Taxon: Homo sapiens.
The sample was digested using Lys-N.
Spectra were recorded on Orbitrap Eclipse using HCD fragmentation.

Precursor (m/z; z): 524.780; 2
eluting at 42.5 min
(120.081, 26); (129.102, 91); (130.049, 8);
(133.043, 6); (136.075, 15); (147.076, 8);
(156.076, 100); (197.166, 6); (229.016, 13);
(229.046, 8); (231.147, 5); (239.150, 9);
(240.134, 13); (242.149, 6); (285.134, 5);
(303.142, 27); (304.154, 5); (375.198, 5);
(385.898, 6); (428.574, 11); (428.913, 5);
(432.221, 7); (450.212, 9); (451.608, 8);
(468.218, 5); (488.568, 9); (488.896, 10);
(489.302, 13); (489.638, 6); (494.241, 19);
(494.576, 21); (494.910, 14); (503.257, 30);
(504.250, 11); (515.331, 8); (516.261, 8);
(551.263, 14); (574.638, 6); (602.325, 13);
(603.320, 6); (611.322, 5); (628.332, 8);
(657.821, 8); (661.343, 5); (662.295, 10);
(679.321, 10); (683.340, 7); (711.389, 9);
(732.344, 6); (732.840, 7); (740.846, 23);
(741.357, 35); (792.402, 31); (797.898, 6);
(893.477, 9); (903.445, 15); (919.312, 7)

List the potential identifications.
KQLQTFFH (very strong, 99%)

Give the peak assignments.
y1 156.076; y2 303.142; y3 450.212; y4 551.263; y5 679.321; y6 792.402; b7 893.477; y2-H2O 285.134; y5-NH3 662.295; y7-NH3 903.445; b2-H2O 239.150; b2-NH3 240.134; prec-NH3^2 516.261; Imm-F 120.081

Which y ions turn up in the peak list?
y1, y2, y3, y4, y5 and y6.